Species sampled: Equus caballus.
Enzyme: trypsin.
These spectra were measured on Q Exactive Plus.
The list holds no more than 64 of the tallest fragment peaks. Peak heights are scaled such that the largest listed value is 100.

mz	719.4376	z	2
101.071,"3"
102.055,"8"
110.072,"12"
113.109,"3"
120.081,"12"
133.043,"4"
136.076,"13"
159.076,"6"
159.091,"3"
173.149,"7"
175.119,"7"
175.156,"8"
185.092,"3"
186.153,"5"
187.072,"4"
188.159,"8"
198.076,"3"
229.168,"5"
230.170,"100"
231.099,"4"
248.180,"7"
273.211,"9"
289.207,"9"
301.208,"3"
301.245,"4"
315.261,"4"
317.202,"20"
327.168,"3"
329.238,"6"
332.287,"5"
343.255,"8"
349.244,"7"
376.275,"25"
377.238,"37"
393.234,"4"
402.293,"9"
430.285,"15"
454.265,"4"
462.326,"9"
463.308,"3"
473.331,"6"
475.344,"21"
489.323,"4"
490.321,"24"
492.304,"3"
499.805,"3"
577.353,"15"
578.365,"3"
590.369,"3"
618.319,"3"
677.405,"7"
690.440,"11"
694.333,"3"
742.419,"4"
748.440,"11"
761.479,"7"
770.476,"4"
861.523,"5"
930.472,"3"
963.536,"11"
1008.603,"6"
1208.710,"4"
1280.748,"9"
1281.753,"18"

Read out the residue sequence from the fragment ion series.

The uncharged mass of the precursor at m/z 719.4376 (2+) is 1436.861 Da.

y ions in order from the C-terminus, measured from water plus a proton (19.018):
y1 376.275: +357.257 = K(+229.16)
y2 475.344: +99.069 = V
y3 590.369: +115.025 = D
y4 677.405: +87.036 = S
y5 748.440: +71.035 = A
y6 861.523: +113.083 = L/I
y7 1008.603: +147.080 = F
Subtract the last y ion from the whole peptide (MH+): 429.26 = perhaps L/I + S, or T + V, after taking off the terminal +229.16 (order unknown)

b series read N-terminus first; origin at a proton (1.007):
b1 317.202: +316.195 = S with the terminal +229.16
b2 430.285: +113.083 = L/I
b3 577.353: +147.068 = F
b4 690.440: +113.087 = L/I
b5 761.479: +71.039 = A
b7 963.536: +202.057 = perhaps D + S (order unknown)
From the last b ion up to MH+ less water: 456.32 = perhaps K(+229.16) + V (order unknown)

The matched peptide reads [+229.1629]-SIFLASDVK[+229.1629] and has a calculated mass of 1436.864 Da. Note that the steps do not separate L from I.

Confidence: 99%
Assignments: y1 376.275 | y2 475.344 | y3 590.369 | y4 677.405 | y5 748.440 | y6 861.523 | y7 1008.603 | b1 317.202 | b2 430.285 | b3 577.353 | b4 690.440 | b5 761.479 | b7 963.536 | a1 289.207 | a2 402.293 | imm(F) 120.081 | whole tag 230.170